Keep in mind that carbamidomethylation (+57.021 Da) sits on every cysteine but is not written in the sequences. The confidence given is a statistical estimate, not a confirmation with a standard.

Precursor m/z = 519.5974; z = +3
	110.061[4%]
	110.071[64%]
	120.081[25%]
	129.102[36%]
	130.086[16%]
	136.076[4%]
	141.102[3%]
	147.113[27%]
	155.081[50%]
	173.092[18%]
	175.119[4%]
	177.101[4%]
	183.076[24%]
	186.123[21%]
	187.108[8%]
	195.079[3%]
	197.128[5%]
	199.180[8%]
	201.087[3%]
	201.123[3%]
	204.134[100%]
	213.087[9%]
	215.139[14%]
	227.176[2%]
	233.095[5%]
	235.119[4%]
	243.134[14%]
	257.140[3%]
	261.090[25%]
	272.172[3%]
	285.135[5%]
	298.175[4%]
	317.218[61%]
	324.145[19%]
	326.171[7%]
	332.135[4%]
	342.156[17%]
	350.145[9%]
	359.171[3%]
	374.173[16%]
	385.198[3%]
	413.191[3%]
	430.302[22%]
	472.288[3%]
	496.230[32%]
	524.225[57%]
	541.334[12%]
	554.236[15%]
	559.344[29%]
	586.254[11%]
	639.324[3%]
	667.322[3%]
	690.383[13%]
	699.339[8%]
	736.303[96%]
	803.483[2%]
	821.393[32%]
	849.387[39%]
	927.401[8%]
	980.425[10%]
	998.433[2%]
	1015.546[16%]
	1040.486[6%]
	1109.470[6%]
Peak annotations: y1 at 147.113; y2 at 204.134; y3 at 317.218; y4 at 430.302; y5 at 559.344; y6 at 690.383; y9 at 1015.546; b2 at 201.087; b9 at 998.433; y1-18 at 129.102; y1-17 at 130.086; y2-18 at 186.123; y2-17 at 187.108; y5-18 at 541.334; b2-18 at 183.076; b5-18 at 524.225; b7-18 at 736.303; b8-18 at 849.387; b9-18 at 980.425; b10-18 at 1109.470; a2 at 173.092; internal-II-28 at 199.180; internal-PD at 213.087; internal-EI-28 at 215.139; internal-II at 227.176; internal-ME-28 at 233.095; internal-HP at 235.119; internal-EI at 243.134; internal-FH-28 at 257.140; internal-ME at 261.090; internal-FH at 285.135; internal-PDI at 326.171; internal-GFH at 342.156; internal-HPD at 350.145; internal-IME at 374.173; internal-AGFH at 413.191; internal-PDIME at 586.254; internal-PDIMEI at 699.339; imm H at 110.071; imm F at 120.081
Call: EAGFHPDIMEIIGK (prob. 99%)
Matched intensity: 80%; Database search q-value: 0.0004; From protein: Probable ATP-dependent RNA helicase DDX23 (LOC118262377, A0A2H1VT46); Position in protein: 463-476; Taxon: Spodoptera frugiperda; Measured neutral mass: 1555.770 Da

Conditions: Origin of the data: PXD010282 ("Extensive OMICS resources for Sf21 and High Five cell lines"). Organisms in this study: Spodoptera frugiperda and Trichoplusia ni. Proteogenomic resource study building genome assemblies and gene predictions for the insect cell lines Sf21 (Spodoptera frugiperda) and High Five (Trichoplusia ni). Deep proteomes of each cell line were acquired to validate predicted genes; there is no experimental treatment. Sample details: strain: Sf21; material: cells; extract: tryptic peptides, high pH reversed-phase prefractionated; method: MaxQuant Andromeda peak list, HCD FTMS. Digestion: trypsin. Note that fragments of known charge are reported as if singly charged.